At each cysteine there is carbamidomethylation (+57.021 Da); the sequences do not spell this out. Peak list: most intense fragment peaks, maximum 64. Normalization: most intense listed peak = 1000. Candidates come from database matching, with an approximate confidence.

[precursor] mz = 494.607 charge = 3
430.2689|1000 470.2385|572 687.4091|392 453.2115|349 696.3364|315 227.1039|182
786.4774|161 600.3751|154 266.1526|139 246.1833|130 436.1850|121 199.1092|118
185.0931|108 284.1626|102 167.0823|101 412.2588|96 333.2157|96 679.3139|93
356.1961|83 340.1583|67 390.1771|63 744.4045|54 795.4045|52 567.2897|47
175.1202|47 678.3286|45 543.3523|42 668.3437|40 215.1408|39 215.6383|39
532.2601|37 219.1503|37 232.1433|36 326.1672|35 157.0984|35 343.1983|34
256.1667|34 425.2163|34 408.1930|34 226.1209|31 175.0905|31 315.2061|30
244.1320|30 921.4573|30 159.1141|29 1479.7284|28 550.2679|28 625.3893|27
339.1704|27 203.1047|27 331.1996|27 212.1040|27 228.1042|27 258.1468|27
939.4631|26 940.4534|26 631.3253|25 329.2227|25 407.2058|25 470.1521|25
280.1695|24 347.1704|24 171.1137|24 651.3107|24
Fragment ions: int. PS-CO = 157.10; int. PS-H2O = 167.08; b1 = 171.11; int. PS = 185.09; int. PE-CO = 199.11; int. NP = 212.10; y4++ = 215.64; int. VSG-H2O = 226.12; int. PE = 227.10; int. VSG = 244.13; y2 = 246.18; int. SGI = 258.15; int. PSV-H2O = 266.15; int. PSV = 284.16; y3-H2O = 315.21; y3 = 333.22; b3-NH3 = 339.17; b6-NH3++ = 340.16; b3 = 356.20; y4-H2O = 412.26; y4 = 430.27; b4-NH3 = 453.21; b4 = 470.24; y5 = 543.35; b5-NH3 = 550.27; b5 = 567.29; y6 = 600.38; a6 = 668.34; b6-H2O = 678.33; b6-NH3 = 679.31; y7 = 687.41; b6 = 696.34; y8 = 786.48; b7 = 795.40; b9-H2O = 921.46; b9 = 939.46
Best match: [Acetyl]-KGQNPEVSGIPSVK 0.90
Modifications: acetylation on the N-terminus
Bonds covered: 11 of 13
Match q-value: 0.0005
Precursor neutral mass: 1480.799 Da
Residues whose order the peaks leave open: G2-Q3, V13-K14

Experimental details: The sample derives from Bombyx mori. Sample conditions: material: whole animal; time: egg, freshly laid (white); stage: egg. The proteins were cleaved with trypsin. Spectra from Orbitrap Exploris 480, fragmentation method HCD.